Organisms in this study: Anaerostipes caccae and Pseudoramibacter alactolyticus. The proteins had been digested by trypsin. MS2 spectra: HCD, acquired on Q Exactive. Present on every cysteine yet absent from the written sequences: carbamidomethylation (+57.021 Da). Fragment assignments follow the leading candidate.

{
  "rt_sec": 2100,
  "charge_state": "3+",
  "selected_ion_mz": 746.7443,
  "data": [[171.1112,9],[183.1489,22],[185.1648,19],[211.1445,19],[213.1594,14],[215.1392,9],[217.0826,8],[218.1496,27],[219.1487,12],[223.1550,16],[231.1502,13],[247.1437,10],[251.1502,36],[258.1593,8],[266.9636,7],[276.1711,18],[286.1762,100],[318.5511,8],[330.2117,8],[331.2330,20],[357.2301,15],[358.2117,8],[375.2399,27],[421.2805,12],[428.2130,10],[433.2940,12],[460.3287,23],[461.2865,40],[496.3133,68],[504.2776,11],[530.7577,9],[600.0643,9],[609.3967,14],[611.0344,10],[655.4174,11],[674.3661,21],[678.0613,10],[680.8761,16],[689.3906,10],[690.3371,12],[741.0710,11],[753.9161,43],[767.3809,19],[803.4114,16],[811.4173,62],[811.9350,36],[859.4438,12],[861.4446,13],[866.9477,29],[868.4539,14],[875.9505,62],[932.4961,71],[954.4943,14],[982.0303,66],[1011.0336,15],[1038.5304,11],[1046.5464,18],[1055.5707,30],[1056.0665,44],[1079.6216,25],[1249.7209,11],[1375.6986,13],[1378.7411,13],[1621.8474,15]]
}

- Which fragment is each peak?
  * 218.1496 = y(2)
* 331.2330 = y(3)
* 655.4174 = y(7)
* 1079.6216 = y(10)
* 1249.7209 = y(12)
* 689.3906 = y(13) 2+
* 753.9161 = y(14) 2+
* 1621.8474 = y(15)
* 811.4173 = y(15) 2+
* 875.9505 = y(16) 2+
* 932.4961 = y(17) 2+
* 982.0303 = y(18) 2+
* 1055.5707 = y(19) 2+
* 276.1711 = b(2)
* 375.2399 = b(3)
* 861.4446 = b(7)
* 954.4943 = b(17) 2+
* 1011.0336 = b(18) 2+
* 1046.5464 = b(19) 2+
* 680.8761 = y(13)-NH3 2+
* 866.9477 = y(16)-H2O 2+
* 258.1593 = b(2)-H2O
* 357.2301 = b(3)-H2O
* 358.2117 = b(3)-NH3
* 741.0710 = precursor-NH3 3+
* 171.1112 = internal GL
* 185.1648 = internal VI-CO
* 213.1594 = internal VI
* 219.1487 = internal FV-CO
* 223.1550 = internal LH-CO
* 247.1437 = internal FV
* 251.1502 = internal LH
* 428.2130 = internal EQGL
* 1056.0665 = y(19) 2+ M+1

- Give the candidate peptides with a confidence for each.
  KFVIEN[+0.9840]EQGLHMRPAGVLAK
Chance of being right: 0.99
Lower-ranked matches: n/a